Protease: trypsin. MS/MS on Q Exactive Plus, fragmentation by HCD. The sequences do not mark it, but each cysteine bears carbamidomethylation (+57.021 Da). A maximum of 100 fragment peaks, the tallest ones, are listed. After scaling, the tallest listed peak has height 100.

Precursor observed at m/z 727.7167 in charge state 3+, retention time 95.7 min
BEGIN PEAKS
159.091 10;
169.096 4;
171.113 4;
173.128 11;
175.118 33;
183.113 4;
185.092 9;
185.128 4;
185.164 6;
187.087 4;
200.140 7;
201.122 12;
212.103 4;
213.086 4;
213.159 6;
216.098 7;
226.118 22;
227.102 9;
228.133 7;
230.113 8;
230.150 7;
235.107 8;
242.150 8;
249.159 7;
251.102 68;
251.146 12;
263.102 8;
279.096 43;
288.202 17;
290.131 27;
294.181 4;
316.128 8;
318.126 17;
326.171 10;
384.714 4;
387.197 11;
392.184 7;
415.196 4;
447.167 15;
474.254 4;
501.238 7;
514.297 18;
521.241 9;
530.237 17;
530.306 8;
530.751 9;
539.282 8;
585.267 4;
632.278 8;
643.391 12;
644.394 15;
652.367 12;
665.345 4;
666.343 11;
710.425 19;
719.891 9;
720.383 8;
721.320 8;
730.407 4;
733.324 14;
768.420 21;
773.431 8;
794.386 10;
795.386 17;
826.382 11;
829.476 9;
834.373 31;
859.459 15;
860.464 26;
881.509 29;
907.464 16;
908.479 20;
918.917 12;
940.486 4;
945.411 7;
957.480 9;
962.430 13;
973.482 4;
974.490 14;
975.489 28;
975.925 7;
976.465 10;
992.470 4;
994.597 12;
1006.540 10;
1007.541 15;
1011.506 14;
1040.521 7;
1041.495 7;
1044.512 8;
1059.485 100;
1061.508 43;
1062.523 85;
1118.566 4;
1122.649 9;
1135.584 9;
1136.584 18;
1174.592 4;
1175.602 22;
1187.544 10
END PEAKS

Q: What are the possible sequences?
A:
1. TKPEVVNILQPQTTMNPDR (0.99)

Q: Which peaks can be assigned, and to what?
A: 175.118 y(1) | 230.150 b(2) | 326.171 PEV internal | 384.714 b(7) 2+ | 387.197 y(3) | 501.238 y(4) | 521.241 y(9)-H2O 2+ | 539.282 PEVVN internal | 585.267 y(10)-H2O 2+ | 632.278 y(5) | 652.367 PEVVNI internal | 733.324 y(6) | 768.420 b(7) | 834.373 y(7) | 881.509 b(8) | 945.411 y(8)-NH3 | 962.430 y(8) | 994.597 b(9) | 1059.485 y(9) | 1122.649 b(10) | 1187.544 y(10)

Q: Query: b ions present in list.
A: b2, b7, b8, b9 and b10.

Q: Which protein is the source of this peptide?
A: RNA-binding protein Nova-2 (Nova2, A0A1W2P872), residues 111 to 129.

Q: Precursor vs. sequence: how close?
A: A theoretical m/z of 727.7159 puts the error at +1.1 ppm.